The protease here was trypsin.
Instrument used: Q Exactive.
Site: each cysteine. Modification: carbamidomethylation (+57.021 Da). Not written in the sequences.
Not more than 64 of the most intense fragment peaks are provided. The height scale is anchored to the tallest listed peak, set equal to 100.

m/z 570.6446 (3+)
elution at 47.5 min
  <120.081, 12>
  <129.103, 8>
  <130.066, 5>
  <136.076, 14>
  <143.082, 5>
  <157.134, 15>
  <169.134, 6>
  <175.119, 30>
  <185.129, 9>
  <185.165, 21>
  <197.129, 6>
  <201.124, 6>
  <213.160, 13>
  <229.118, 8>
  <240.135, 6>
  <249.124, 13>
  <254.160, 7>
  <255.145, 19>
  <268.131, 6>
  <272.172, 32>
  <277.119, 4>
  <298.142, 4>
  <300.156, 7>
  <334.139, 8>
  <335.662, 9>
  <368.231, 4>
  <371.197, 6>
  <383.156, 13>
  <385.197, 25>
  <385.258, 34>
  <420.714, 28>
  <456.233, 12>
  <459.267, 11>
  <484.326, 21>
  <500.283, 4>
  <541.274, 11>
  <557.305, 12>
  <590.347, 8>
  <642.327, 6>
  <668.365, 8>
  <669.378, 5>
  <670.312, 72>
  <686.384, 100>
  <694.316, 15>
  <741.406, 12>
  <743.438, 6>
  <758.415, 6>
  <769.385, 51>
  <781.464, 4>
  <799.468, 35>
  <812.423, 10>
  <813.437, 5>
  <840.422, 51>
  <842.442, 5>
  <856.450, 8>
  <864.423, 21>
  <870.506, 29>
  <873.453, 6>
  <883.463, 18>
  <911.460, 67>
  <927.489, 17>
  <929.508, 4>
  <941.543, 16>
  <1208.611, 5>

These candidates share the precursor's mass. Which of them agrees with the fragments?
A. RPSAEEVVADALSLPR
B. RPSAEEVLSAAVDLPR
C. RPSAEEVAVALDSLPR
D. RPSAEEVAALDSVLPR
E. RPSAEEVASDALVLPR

(D)
How many b and y ions match? 10 for A, 11 for B, 13 for C, 18 for D and 14 for E.

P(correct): 0.99
Fragment annotation:
- 143.082: internal-AA
- 157.134: internal-AL-28
- 175.119: y1
- 185.129: internal-AL
- 185.165: internal-VL-28
- 201.124: internal-EV-28
- 213.160: internal-VL
- 229.118: internal-EV
- 254.160: b2
- 255.145: y2-17
- 272.172: y2
- 300.156: internal-EVA
- 335.662: b6^2
- 368.231: y3-17
- 385.197: b7^2
- 385.258: y3
- 420.714: b8^2
- 456.233: b9^2
- 484.326: y4
- 541.274: b5
- 670.312: b6
- 686.384: y6
- 769.385: b7
- 781.464: y7-18
- 799.468: y7
- 812.423: a8
- 840.422: b8
- 870.506: y8
- 883.463: a9
- 911.460: b9
- 941.543: y9